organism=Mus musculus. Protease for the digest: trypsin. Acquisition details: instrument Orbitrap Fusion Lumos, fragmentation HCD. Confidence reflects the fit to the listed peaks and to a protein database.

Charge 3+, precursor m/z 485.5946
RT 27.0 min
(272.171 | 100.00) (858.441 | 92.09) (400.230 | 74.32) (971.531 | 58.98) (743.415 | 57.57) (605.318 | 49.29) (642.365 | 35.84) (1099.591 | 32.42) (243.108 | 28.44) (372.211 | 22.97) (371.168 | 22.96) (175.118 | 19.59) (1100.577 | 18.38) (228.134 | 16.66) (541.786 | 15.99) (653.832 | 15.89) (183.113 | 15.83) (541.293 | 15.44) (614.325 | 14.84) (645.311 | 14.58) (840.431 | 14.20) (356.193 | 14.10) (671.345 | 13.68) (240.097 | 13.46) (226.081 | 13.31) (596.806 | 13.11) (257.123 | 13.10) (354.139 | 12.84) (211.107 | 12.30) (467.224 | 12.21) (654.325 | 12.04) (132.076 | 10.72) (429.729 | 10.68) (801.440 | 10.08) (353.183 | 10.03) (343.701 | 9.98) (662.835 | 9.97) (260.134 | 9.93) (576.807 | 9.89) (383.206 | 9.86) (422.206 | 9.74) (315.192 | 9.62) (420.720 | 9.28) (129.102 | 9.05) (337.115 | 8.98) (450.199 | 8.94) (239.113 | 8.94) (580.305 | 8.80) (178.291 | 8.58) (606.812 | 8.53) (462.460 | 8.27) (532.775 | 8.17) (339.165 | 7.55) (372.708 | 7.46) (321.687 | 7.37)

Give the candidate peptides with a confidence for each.
INQQLDTK(gg)QPR
Confidence: near certain, 99%

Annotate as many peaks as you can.
mz,ion
175.118,y1
211.107,b2-NH3
228.134,b2
243.108,internal NQ
257.123,internal QQ
272.171,y2
321.687,y4^2
339.165,b3-NH3
356.193,b3
371.168,internal NQQ
372.211,y5^2
383.206,y3-NH3
400.230,y3
420.720,y6-H2O^2
429.729,y6^2
467.224,b4-NH3
541.293,y8-H2O^2
541.786,y8-NH3^2
580.305,b5-NH3
605.318,y9-H2O^2
614.325,y9^2
642.365,y4
662.835,y10-NH3^2
671.345,y10^2
743.415,y5
840.431,y6-H2O
858.441,y6
971.531,y7
1099.591,y8

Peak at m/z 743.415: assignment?
m/z 743.415: y5, the last 5 residues (TKQPR), charge 1+.